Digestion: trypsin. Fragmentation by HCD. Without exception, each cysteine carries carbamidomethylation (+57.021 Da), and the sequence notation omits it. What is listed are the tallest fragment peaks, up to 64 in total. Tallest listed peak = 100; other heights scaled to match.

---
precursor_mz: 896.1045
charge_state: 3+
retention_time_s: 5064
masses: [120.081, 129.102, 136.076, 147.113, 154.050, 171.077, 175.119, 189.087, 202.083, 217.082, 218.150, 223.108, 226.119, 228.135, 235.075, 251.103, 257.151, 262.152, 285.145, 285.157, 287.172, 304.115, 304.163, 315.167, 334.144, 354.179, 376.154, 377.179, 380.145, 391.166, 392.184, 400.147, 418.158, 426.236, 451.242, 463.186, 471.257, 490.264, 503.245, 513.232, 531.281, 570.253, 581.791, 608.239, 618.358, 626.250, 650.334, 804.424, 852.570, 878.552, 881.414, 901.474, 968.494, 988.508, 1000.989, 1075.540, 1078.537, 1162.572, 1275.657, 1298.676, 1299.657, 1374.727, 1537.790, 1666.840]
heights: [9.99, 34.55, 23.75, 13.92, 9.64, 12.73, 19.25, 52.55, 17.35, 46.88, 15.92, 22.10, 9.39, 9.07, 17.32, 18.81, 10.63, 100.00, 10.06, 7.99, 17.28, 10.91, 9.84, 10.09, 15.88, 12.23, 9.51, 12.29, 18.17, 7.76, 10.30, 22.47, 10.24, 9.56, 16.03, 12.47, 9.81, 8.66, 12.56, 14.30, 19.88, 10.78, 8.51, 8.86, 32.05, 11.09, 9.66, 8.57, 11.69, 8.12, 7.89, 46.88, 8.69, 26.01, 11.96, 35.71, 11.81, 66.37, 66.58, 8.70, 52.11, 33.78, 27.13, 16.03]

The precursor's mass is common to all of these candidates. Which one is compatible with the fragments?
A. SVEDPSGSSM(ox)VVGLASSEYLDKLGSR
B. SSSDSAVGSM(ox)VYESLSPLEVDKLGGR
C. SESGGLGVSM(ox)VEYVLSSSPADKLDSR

Which one? C, SESGGLGVSM(ox)VEYVLSSSPADKLDSR.

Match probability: 0.99
Assigned peaks: 175.119 = y_1; 262.152 = y_2; 377.179 = y_3; 490.264 = y_4; 618.358 = y_5; 804.424 = y_7; 901.474 = y_8; 451.242 = y_8++; 988.508 = y_9; 1075.540 = y_10; 1162.572 = y_11; 581.791 = y_11++; 1275.657 = y_12; 1374.727 = y_13; 1537.790 = y_14; 1666.840 = y_15; 1078.537 = y_20++; 217.082 = b_2; 304.115 = b_3; 418.158 = b_5; 400.147 = b_5-H2O; 513.232 = b_6-H2O; 570.253 = b_7-H2O; 189.087 = a_2; 202.083 = SGG internal; 228.135 = GGL internal; 235.075 = SM(ox) internal; 285.157 = GGLG internal; 315.167 = ADK internal; 334.144 = VSM(ox) internal; 376.154 = M(ox)VE internal; 391.166 = GVSM(ox) internal; 392.184 = VEY internal; 463.186 = SM(ox)VE internal; 136.076 = imm Y